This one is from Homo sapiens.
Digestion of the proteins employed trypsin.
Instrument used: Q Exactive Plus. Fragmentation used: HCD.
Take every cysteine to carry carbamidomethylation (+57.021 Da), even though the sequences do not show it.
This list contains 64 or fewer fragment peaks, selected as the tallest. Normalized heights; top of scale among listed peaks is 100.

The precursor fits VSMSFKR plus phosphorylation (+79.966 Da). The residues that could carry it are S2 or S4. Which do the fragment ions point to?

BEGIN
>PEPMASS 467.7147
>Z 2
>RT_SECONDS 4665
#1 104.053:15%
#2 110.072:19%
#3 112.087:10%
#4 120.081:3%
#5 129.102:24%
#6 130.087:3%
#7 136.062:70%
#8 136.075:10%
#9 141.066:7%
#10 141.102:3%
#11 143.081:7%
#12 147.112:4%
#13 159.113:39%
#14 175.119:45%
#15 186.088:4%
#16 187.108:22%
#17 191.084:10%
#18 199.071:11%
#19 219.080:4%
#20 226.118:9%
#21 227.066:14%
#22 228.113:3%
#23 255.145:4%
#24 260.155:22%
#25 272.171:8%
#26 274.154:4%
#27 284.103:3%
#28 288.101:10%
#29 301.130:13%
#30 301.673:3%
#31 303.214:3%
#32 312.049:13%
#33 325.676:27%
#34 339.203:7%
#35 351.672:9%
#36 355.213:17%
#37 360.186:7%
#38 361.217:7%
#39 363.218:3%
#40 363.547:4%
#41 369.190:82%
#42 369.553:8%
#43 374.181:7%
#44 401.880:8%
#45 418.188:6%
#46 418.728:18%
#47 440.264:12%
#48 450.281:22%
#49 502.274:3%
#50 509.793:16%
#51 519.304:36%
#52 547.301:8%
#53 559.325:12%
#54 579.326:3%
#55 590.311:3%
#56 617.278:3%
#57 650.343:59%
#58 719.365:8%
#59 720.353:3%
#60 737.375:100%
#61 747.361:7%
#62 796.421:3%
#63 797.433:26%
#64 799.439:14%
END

Agreement with b2 at 187.108 and y4 at 617.278 is found for S4 but not for S2. The site turns out to be S4: VSMS[Phospho]FKR.

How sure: firm
Identified fragments:
- 175.119: y1
- 303.214: y2
- 450.281: y3
- 617.278: y4
- 187.108: b2
- 519.304: y4-H3PO4
- 260.155: y4-H3PO4²⁺
- 650.343: y5-H3PO4
- 325.676: y5-H3PO4²⁺
- 737.375: y6-H3PO4
- 369.190: y6-H3PO4²⁺
- 159.113: a2
- 418.728: p-H3PO4²⁺
- 191.084: internal SM-CO
- 219.080: internal SM
- 104.053: Imm-M
- 112.087: Imm-R-NH3
- 120.081: Imm-F